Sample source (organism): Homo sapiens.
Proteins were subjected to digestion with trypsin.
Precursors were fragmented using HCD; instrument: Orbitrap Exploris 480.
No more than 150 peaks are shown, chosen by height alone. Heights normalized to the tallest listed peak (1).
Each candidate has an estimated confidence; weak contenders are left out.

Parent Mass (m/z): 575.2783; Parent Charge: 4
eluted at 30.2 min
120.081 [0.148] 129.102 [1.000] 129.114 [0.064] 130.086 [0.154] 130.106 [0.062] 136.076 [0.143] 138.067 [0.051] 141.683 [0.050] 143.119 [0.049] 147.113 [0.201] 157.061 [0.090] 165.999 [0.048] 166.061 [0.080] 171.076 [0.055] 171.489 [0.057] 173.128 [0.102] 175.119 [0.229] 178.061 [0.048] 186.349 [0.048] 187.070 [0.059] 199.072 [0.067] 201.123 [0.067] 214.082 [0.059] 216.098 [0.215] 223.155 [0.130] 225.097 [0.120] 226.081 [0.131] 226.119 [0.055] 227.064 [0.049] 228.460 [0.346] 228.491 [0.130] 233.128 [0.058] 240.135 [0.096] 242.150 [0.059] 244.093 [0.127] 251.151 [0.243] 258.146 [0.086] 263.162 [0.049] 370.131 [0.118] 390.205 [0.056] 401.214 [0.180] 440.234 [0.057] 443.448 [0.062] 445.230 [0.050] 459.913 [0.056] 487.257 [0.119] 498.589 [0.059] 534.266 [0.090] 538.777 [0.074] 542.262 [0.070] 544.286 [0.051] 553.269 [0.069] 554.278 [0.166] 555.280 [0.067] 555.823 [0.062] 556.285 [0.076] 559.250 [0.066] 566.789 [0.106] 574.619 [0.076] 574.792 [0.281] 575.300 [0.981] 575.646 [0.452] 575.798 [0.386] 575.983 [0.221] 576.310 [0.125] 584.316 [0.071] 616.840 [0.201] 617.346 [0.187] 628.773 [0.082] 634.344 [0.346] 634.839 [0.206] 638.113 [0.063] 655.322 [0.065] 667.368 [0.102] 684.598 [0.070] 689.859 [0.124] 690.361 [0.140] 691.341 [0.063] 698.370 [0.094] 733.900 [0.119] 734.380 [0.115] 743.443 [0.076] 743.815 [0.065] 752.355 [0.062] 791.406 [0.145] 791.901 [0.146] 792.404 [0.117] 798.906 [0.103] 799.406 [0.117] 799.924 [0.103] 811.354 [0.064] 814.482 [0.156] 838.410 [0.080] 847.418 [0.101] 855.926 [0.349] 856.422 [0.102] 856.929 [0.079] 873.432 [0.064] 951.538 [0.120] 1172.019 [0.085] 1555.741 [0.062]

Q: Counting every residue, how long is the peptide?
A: Residue count: 21.

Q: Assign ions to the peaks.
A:
- 129.11: R immonium
- 175.12: y1
- 216.10: a2
- 226.08: b2-H2O
- 227.06: b2-NH3
- 244.09: b2
- 370.13: b4-H2O
- 401.21: y3
- 634.34: y11^2
- 634.84: y11^2 M+1
- 689.86: y12-NH3^2
- 690.36: y12-NH3^2 M+1
- 698.37: y12^2
- 733.90: y13^2
- 743.44: y6
- 791.41: y14^2
- 791.90: y14^2 M+1
- 792.40: y14^2 M+2
- 814.48: y7
- 847.42: y15-NH3^2
- 855.93: y15^2
- 856.42: y15^2 M+1
- 856.93: y15^2 M+2
- 951.54: y8

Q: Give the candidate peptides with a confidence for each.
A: NEGSSIEDAQTSQHATLKPER
Confidence: 0.99

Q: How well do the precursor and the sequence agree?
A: m/z (calc) = 575.2794; error = -1.9 ppm.

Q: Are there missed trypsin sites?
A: None were missed.

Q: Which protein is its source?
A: CASP8-associated protein 2 (CASP8AP2, Q9UKL3), residues 1267 to 1287.

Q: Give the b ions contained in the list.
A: b2.